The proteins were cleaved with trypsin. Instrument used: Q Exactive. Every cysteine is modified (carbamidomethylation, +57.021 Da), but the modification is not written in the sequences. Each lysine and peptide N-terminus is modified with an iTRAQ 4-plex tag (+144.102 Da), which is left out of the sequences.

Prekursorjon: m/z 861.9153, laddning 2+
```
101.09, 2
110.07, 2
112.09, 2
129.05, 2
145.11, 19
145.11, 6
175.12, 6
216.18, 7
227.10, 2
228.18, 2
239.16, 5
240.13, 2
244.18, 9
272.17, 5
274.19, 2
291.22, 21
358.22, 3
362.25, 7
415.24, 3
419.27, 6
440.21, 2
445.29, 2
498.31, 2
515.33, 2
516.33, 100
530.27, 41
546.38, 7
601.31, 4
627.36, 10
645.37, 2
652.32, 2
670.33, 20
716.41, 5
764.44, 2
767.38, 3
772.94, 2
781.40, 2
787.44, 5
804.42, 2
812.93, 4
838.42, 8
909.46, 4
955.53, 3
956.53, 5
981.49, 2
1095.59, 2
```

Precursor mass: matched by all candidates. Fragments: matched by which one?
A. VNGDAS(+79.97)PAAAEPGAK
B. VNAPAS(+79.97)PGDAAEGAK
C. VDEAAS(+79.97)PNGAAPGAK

It's A: VNGDAS(+79.97)PAAAEPGAK.

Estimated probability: 99%
Fragment annotation: 291.22 is y1+, 362.25 is y2+, 419.27 is y3+, 516.33 is y4+, 645.37 is y5+, 716.41 is y6+, 787.44 is y7+, 955.53 is y9+, 244.18 is b1+, 358.22 is b2+, 415.24 is b3+, 530.27 is b4+, 601.31 is b5+, 274.19 is y1-NH3+, 498.31 is y4-H2O+, 627.36 is y5-H2O+, 1095.59 is y11-H3PO4+, 670.33 is b6-H3PO4+, 767.38 is b7-H3PO4+, 838.42 is b8-H3PO4+, 909.46 is b9-H3PO4+, 216.18 is a1+, 812.93 is precursor-H3PO4++, 227.10 is int EP, 240.13 is int PAA, 440.21 is int PAAAE, 145.11 is cleaved tag